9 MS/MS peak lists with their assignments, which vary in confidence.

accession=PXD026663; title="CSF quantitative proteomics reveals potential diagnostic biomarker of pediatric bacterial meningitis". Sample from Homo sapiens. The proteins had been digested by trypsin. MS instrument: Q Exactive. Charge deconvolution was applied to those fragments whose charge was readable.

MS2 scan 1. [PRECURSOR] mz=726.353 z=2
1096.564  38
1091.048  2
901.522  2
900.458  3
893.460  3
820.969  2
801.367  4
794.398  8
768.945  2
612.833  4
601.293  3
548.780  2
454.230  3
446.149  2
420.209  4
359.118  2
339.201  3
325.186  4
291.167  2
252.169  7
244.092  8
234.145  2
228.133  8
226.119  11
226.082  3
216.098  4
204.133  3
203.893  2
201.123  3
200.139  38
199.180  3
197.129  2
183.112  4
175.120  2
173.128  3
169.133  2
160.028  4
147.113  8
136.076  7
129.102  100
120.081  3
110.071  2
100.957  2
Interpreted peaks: 147.113: y1, 420.209: y3, 794.398: y6, 893.460: y7, 244.092: b2, 359.118: b3, 446.149: b4, 129.102: y1-H2O, 226.082: b2-H2O, 216.098: a2, 120.081: Imm-F
Suggested sequence: NEDSLVFVQTD(+57.02)K 0.40

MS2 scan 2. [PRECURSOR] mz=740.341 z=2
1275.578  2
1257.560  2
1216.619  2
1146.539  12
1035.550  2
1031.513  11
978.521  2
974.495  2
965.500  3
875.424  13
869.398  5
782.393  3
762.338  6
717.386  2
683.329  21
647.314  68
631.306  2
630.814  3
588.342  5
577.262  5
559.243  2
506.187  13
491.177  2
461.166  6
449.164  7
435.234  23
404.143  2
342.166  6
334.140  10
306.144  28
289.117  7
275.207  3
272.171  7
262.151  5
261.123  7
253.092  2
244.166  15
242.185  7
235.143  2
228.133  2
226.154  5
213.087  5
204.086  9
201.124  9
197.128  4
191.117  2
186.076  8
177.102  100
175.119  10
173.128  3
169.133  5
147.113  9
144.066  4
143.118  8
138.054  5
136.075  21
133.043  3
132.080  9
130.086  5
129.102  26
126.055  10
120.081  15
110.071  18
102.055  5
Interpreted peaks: 175.119: y1, 272.171: y2, 435.234: y3, 647.314: y5, 762.338: y6, 875.424: y7, 974.495: y8, 1031.513: y9, 1146.539: y10, 1275.578: y11, 334.140: b2, 449.164: b3, 506.187: b4, 1257.560: y11-H2O, 177.102: a1, 306.144: a2, 213.087: DP internal, 261.123: YP internal, 491.177: DPDY internal, 102.055: Imm-E, 120.081: Imm-F, 136.075: Imm-Y
Suggested sequence: (+57.02)-FEDGVLDPDYPR 0.85
Source protein: Vitronectin (VTN, P04004)

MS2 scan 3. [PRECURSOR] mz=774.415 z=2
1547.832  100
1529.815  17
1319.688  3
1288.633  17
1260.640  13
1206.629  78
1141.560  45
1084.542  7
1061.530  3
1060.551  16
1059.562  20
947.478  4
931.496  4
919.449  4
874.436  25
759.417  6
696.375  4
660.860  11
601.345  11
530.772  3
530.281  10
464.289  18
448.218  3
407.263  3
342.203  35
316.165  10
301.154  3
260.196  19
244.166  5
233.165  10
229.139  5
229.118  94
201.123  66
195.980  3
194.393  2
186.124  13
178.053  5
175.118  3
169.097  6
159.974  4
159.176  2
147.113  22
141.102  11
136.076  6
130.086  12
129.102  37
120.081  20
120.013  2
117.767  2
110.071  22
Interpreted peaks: 147.113: y1, 260.196: y2, 407.263: y3, 464.289: y4, 601.345: y5, 759.417: y7, 874.436: y8, 1059.562: y9, 530.281: y9^2, 1206.629: y10, 229.118: b2, 342.203: b3, 947.478: b8, 1084.542: b9, 1141.560: b10, 1288.633: b11, 129.102: y1-H2O, 130.086: y1-NH3, 201.123: a2, 1260.640: a11, 448.218: FK(+57.02)D internal, 110.071: Imm-H, 120.081: Imm-F
Suggested sequence: DLLFK(+57.02)DSAHGFLK 0.75

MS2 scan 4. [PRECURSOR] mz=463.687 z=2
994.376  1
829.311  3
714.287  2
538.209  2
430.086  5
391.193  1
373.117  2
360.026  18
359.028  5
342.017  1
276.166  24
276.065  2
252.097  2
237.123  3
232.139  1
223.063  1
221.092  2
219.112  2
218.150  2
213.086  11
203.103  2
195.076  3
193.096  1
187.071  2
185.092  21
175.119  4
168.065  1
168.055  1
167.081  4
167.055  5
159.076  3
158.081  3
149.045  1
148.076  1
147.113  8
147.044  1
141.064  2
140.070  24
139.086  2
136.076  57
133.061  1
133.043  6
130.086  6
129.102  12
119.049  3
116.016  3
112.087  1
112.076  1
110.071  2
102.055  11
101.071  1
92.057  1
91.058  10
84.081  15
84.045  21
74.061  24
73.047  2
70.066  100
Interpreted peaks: 175.119: y1, 276.166: y2, 391.193: y3, 714.287: y5, 829.311: y6, 213.086: b2, 373.117: b3, 195.076: b2-H2O, 185.092: a2, 276.065: DC(+57.02) internal, 70.066: Imm-P, 74.061: Imm-T, 112.087: Imm-R-NH3, 133.043: Imm-C(cam), 136.076: Imm-Y
Suggested sequence: PDC(+57.02)YDTR 0.80

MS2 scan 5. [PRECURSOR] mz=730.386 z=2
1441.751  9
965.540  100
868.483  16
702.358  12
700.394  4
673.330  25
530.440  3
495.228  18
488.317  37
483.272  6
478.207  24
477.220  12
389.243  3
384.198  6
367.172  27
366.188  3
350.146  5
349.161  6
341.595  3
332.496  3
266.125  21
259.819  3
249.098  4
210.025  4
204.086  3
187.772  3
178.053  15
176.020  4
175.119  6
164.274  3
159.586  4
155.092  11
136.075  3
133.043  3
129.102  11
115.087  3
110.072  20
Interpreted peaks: 175.119: y1, 488.317: y4, 700.394: y6, 868.483: y8, 965.540: y9, 483.272: y9^2, 367.172: b3, 495.228: b4, 349.161: b3-H2O, 350.146: b3-NH3, 477.220: b4-H2O, 478.207: b4-NH3, 266.125: HQ internal, 110.072: Imm-H
Suggested sequence: QTHQPPAPN(+0.98)SLIR 0.98
Source protein: Complement C1q subcomponent subunit C (C1QC, P02747)

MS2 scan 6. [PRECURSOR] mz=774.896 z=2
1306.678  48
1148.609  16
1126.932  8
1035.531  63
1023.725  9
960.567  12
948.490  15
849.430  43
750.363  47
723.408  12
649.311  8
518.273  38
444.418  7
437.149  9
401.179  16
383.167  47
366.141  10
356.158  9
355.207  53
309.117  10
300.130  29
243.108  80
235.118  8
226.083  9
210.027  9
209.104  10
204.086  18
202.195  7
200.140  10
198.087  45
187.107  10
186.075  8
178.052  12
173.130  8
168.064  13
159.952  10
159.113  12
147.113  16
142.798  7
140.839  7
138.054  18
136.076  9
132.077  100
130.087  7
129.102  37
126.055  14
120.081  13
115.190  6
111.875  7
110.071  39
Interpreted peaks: 147.113: y1, 355.207: y3, 518.273: y4, 649.311: y5, 750.363: y6, 849.430: y7, 948.490: y8, 1035.531: y9, 1148.609: y10, 1306.678: y12, 243.108: b2, 300.130: b3, 401.179: b4, 129.102: y1-H2O, 130.087: y1-NH3, 200.140: y2-H2O, 226.083: b2-NH3, 383.167: b4-H2O, 159.113: SV-CO internal, 187.107: SV internal, 209.104: HA internal, 110.071: Imm-H, 136.076: Imm-Y
Suggested sequence: (+57.02)-GQGTLSVVTMYHAK 0.65

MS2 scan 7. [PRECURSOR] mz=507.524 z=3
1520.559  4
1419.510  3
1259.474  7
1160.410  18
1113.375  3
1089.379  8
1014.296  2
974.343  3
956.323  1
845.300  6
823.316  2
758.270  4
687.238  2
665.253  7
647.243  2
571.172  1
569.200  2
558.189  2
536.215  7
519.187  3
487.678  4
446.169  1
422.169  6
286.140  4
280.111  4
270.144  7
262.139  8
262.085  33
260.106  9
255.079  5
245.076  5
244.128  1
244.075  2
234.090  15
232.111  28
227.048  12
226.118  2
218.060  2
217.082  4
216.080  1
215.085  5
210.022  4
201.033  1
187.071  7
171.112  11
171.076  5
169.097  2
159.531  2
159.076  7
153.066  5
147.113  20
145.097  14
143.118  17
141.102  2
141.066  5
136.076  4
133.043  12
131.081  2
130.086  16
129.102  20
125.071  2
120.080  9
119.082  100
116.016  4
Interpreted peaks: 147.113: y1, 262.139: y2, 422.169: y3, 536.215: y4, 687.238: y5, 758.270: y6, 845.300: y7, 974.343: y8, 487.678: y8^2, 1089.379: y9, 1160.410: y10, 1259.474: y11, 1419.510: y12, 262.085: b2, 129.102: y1-H2O, 130.086: y1-NH3, 244.128: y2-H2O, 519.187: y4-NH3, 956.323: y8-H2O, 244.075: b2-H2O, 234.090: a2, 1520.559: p, 286.140: VAD internal, 446.169: C(+57.02)VAD internal, 133.043: Imm-C(cam)
Suggested sequence: TC(+57.02)VADESAENC(+57.02)DK and a sodium ion in place of a proton (+21.982 Da), position not fixed by the fragments 0.90
Source protein: Albumin (ALB, P02768)

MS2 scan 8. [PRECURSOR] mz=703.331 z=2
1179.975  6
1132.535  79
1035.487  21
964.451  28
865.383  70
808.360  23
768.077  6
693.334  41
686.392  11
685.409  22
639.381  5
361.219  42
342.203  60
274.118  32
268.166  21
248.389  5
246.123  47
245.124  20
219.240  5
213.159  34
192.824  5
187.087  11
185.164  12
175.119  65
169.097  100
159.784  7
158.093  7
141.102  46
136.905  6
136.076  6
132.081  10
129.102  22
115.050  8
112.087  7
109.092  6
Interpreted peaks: 175.119: y1, 693.334: y6, 808.360: y7, 865.383: y8, 964.451: y9, 1035.487: y10, 1132.535: y11, 274.118: b2, 158.093: y1-NH3, 246.123: a2, 141.102: PA-CO internal, 169.097: PA internal, 268.166: PAV internal, 112.087: Imm-R-NH3
Suggested sequence: SWPAVGN(+0.98)C(+57.02)SSALR 0.99
Source protein: Hemopexin (HPX, P02790)

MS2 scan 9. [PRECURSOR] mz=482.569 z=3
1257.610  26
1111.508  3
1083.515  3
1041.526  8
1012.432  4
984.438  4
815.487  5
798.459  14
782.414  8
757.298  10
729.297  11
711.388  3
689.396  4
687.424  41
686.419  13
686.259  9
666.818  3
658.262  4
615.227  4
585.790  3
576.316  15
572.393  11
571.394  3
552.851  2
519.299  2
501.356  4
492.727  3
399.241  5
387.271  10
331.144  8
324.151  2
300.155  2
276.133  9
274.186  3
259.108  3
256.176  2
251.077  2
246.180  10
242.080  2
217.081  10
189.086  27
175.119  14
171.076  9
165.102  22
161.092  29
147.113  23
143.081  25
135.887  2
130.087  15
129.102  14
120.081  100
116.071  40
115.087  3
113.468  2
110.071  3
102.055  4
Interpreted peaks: 147.113: y1, 246.180: y2, 519.299: y4, 576.316: y5, 689.396: y6, 585.790: y11^2, 1257.610: y12, 189.086: b2, 615.227: b6, 686.259: b7, 757.298: b8, 129.102: y1-H2O, 130.087: y1-NH3, 171.076: b2-H2O, 161.092: a2, 658.262: a7, 729.297: a8, 331.144: LGC(+57.02) internal
Suggested sequence: STSESTAALGC(+57.02)LVK with a sodium ion in place of a proton (+21.982 Da); the site is not settled 0.90